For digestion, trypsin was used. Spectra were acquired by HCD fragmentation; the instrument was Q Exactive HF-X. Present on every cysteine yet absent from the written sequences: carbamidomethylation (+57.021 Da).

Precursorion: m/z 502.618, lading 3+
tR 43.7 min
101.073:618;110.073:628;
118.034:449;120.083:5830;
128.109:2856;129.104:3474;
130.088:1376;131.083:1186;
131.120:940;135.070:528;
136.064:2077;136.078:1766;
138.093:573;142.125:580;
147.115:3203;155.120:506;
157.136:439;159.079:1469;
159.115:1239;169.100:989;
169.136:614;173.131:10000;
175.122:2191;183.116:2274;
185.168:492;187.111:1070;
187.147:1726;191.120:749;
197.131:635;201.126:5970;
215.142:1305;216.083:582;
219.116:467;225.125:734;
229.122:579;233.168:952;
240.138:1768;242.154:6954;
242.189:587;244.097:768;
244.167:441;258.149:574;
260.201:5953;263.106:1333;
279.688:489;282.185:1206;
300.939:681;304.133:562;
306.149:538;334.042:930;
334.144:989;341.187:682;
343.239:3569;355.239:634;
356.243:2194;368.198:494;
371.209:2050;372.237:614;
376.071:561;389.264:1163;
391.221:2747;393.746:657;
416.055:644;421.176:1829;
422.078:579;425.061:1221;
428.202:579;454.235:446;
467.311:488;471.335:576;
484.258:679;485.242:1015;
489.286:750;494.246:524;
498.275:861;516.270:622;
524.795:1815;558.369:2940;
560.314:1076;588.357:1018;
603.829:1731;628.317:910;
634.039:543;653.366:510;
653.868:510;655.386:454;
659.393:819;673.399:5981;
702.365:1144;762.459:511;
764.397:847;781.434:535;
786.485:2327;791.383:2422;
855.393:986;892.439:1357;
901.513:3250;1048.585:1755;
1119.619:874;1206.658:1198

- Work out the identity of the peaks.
  147.115 y(1) | 343.239 y(3) | 471.335 y(4) | 558.369 y(5) | 279.688 y(5)^2 | 673.399 y(6) | 786.485 y(7) | 393.746 y(7)^2 | 901.513 y(8) | 1048.585 y(9) | 524.795 y(9)^2 | 1119.619 y(10) | 560.314 y(10)^2 | 1206.658 y(11) | 603.829 y(11)^2 | 653.366 y(12)^2 | 201.126 b(2) | 129.104 y(1)-H2O | 130.088 y(1)-NH3 | 655.386 y(6)-H2O | 183.116 b(2)-H2O | 282.185 b(3)-H2O | 173.131 a(2) | 131.083 int(SA-CO) | 159.079 int(SA) | 159.115 int(VS-CO) | 169.100 int(VS-H2O) | 169.136 int(PV-CO) | 187.111 int(VS) | 191.120 int(AF-CO) | 197.131 int(PV) | 219.116 int(AF) | 229.122 int(DI) | 240.138 int(VSA-H2O) | 258.149 int(VSA) | 263.106 int(FD) | 306.149 int(SAF) | 334.144 int(AFD) | 421.176 int(SAFD) | 120.083 Imm-F | 653.868 y(12)^2 isotope

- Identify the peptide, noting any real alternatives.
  {"VTVSAFDIN[Deamidated]SKPVK": "99%"}

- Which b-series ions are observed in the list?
  b2.